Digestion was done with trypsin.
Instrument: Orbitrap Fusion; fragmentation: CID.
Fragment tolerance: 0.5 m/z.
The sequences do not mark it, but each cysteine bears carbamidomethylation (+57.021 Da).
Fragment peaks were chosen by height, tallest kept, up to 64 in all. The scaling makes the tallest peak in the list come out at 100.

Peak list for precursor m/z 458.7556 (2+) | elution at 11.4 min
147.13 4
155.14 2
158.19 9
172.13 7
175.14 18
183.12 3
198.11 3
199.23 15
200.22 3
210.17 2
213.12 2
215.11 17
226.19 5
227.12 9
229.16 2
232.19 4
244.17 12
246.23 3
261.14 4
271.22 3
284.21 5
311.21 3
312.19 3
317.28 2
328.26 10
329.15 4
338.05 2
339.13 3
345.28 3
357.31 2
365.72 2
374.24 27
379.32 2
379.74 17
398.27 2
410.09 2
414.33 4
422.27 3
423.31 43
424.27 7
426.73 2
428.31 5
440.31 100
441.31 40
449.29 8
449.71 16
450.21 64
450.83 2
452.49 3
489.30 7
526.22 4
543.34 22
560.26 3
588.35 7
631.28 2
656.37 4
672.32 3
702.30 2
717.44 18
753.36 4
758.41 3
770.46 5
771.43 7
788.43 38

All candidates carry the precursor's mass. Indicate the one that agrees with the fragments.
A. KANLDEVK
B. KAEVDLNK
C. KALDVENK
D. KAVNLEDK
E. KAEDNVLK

Option B. Matches among the b and y ions: 7 for A, 15 for B, 11 for C, 7 for D and 7 for E.

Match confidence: 0.99
Fragment assignments: y(1) +K 147.13; y(2) +N 261.14; y(3) +L 374.24; y(4) +D 489.30; y(5) +V 588.35; y(6) +E 717.44; y(7) +A 788.43; b(4) 428.31; b(4)²⁺ 215.11; b(5) +D 543.34; b(6) +L 656.37; y(2)-NH3 244.17; y(7)-NH3 771.43; b(2)-NH3 183.12; b(3)-H2O 311.21; b(3)-NH3 312.19; b(5)-NH3 526.22; b(7)-NH3 753.36; a(2) 172.13; parent-H2O²⁺ 450.21